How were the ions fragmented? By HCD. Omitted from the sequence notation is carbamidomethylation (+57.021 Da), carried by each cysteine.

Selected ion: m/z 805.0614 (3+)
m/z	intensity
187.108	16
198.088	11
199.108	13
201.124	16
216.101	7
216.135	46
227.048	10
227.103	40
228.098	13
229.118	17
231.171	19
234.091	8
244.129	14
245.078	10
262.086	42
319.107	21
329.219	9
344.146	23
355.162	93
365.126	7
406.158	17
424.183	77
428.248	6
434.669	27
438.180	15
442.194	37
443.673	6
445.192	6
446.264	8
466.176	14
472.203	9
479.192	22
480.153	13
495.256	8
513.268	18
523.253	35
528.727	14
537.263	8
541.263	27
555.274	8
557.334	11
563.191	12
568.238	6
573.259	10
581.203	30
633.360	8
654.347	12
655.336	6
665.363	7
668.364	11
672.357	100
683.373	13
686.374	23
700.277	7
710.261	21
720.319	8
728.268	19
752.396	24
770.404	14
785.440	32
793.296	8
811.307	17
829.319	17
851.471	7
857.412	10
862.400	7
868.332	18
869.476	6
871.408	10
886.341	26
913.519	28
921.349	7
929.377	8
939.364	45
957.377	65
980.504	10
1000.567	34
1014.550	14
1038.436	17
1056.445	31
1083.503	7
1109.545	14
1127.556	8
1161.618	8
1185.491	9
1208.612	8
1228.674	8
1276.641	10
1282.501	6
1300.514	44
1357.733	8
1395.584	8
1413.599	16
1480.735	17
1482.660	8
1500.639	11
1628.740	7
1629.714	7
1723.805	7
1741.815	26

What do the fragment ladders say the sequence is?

The neutral mass calculated from the precursor m/z 805.0614 and charge 3+ is 2412.162 Da.

Here is the y series, read from the C-terminus and starting from water plus a proton (19.018):
y2 231.171: +212.153 = a gap consistent with L/I + V
y4 446.264: +215.093 = a gap consistent with N + T, or Q + S
y6 672.357: +226.093 = a gap consistent with E + P
y7 785.440: +113.083 = L/I
y9 1000.567: +215.127 = a gap consistent with K + S
y11 1228.674: +228.107 = a gap consistent with D + L/I, or E + V, or M + P
y12 1357.733: +129.059 = E
MH+ exceeds the last y ion by 1055.44, corresponding to a stretch of undetermined residues

Here is the b series, read from the N-terminus and starting from a proton (1.007):
b2 262.086: +261.079 = a gap consistent with C(+57.02) + T, or M(+15.99) + N
b3 319.107: +57.021 = G
b4 466.176: +147.069 = F
b5 581.203: +115.027 = D
b6 728.268: +147.065 = F
b7 829.319: +101.051 = T
b8 886.341: +57.022 = G
b9 957.377: +71.036 = A
b10 1056.445: +99.068 = V
b11 1185.491: +129.046 = E
b12 1300.514: +115.023 = D
b13 1413.599: +113.085 = L/I
b14 1500.639: +87.040 = S
b15 1628.740: +128.101 = K
b16 1741.815: +113.075 = L/I

Result: <gap 261.079>GFDFTGAVEDLSKL<gap 226.093><gap 215.093><gap 212.153>, incomplete where a mass is shown. Read L as L or I.

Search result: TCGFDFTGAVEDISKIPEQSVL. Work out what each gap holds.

261.079: TC[Carbamidomethyl], 261.078 by calculation
226.093: PE, 226.095 by calculation
215.093: QS, 215.091 by calculation
212.153: VL, 212.152 by calculation
The whole peptide comes to 2412.152 Da, against 2412.162 measured.

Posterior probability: 0.99
Annotation: 231.171 is y2 +VL | 446.264 is y4 +QS | 672.357 is y6 +PE | 785.440 is y7 +I | 1000.567 is y9 +SK | 557.334 is y10++ +I | 1228.674 is y11 +D | 1357.733 is y12 +E | 262.086 is b2 +TC | 319.107 is b3 +G | 466.176 is b4 +F | 581.203 is b5 +D | 728.268 is b6 +F | 829.319 is b7 +T | 886.341 is b8 +G | 957.377 is b9 +A | 1056.445 is b10 +V | 1185.491 is b11 +E | 1300.514 is b12 +D | 1413.599 is b13 +I | 1500.639 is b14 +S | 1628.740 is b15 +K | 1741.815 is b16 +I | 871.408 is b16++ | 428.248 is y4-H2O | 654.347 is y6-H2O | 655.336 is y6-NH3 | 563.191 is b5-H2O | 710.261 is b6-H2O | 811.307 is b7-H2O | 868.332 is b8-H2O | 939.364 is b9-H2O | 1038.436 is b10-H2O | 1282.501 is b12-H2O | 1395.584 is b13-H2O | 1723.805 is b16-H2O | 862.400 is b16-H2O++ | 234.091 is a2 | 438.180 is a4 | 700.277 is a6 | 929.377 is a9 | 187.108 is internal SV | 199.108 is internal PE-CO | 201.124 is internal IS | 216.135 is internal SK | 227.103 is internal PE | 229.118 is internal VE | 245.078 is internal ED | 329.219 is internal ISK | 344.146 is internal VED | 355.162 is internal PEQ | 365.126 is internal CGF | 442.194 is internal PEQS | 445.192 is internal EDIS | 480.153 is internal CGFD | 541.263 is internal PEQSV